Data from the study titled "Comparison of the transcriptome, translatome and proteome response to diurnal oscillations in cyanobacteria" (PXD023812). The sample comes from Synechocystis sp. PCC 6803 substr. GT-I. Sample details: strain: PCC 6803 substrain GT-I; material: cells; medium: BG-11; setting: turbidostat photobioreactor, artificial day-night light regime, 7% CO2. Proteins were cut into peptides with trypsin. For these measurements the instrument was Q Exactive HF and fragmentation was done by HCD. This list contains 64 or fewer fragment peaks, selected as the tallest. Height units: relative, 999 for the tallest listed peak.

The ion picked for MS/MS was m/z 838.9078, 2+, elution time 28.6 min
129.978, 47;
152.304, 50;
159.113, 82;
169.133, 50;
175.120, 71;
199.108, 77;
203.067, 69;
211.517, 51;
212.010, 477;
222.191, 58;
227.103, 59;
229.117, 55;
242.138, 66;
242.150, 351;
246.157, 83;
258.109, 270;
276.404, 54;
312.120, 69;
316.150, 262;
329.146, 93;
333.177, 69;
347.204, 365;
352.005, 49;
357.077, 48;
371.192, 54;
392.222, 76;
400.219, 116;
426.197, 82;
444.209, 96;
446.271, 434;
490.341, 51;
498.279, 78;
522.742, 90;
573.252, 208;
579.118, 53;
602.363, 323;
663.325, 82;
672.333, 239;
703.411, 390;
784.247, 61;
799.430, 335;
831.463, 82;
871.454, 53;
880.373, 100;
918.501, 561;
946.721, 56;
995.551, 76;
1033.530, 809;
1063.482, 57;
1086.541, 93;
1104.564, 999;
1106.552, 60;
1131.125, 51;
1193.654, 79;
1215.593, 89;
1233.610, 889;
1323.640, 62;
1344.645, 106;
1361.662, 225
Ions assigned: {"175.12": "y1", "203.07": "b2", "229.12": "internal-DI", "242.15": "internal-IQ", "246.16": "y2", "258.11": "internal-QE", "316.15": "b3", "329.15": "internal-QEA", "347.20": "y3", "371.19": "internal-IQE", "426.20": "b4-H2O", "444.21": "b4", "446.27": "y4", "573.25": "b5", "602.36": "y6", "672.33": "y13-H2O++", "703.41": "y7", "831.46": "y8", "918.50": "y9", "1033.53": "y10", "1104.56": "y11", "1215.59": "y12-H2O", "1233.61": "y12", "1344.65": "y13-NH3", "1361.66": "y13"}
Candidates:
#1 SDIQEAN[+0.9840]SQTGVVTAR | 99%
Mods: deamidation on N7; Calculated monoisotopic mass: 1675.8013 Da; Matched intensity: 71%; Protein: Slr0250 protein (slr0250, P72709); Neutral mass: 1675.801 Da; Order taken from the database: S1-D2, G11-V12